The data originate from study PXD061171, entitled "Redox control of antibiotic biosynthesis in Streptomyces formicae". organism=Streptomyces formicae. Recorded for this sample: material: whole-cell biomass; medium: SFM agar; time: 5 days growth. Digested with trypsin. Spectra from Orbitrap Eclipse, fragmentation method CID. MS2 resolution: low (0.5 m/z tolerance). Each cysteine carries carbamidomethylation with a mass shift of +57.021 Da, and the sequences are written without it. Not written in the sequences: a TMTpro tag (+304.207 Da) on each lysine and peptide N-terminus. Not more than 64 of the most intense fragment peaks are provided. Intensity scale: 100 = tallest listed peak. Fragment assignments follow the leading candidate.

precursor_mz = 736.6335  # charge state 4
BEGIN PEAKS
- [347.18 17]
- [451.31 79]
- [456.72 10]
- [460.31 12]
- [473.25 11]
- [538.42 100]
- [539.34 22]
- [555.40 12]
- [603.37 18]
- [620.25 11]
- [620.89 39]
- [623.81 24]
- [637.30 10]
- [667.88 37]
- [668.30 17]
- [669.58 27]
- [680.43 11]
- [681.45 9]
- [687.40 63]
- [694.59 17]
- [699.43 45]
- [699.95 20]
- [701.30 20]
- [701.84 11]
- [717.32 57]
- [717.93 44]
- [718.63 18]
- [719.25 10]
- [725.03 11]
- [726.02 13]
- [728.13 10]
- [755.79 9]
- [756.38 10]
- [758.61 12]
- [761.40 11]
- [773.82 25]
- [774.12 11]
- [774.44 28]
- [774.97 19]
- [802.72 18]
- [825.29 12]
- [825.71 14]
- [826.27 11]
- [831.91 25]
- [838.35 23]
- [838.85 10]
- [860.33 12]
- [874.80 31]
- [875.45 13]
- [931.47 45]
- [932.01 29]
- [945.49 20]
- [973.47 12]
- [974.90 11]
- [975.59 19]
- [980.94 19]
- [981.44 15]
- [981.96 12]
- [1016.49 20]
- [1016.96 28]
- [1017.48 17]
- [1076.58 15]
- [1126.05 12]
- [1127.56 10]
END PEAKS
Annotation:
- 451.31: y1
- 538.42: y2
- 539.34: y2 isotope
- 637.30: y3
- 667.88: b9 2+
- 694.59: y4
- 699.43: y11 2+
- 717.32: b10 2+
- 773.82: b11 2+
- 838.35: b12 2+
- 931.47: b14 2+
- 945.49: b6
- 980.94: b15 2+
- 1016.49: b16 2+
- 1076.58: b7
Match: LEPDDAMEEVLEDAVAFAGVSK [probable]
PTMs: only the fixed ones | Chemical formula: C117[13C]14H209N25[15N]4O44S | Intensity explained: 39% | Cleavages seen: 13 of 21 | Organism: Streptomyces formicae | Observed mass: 2942.505 Da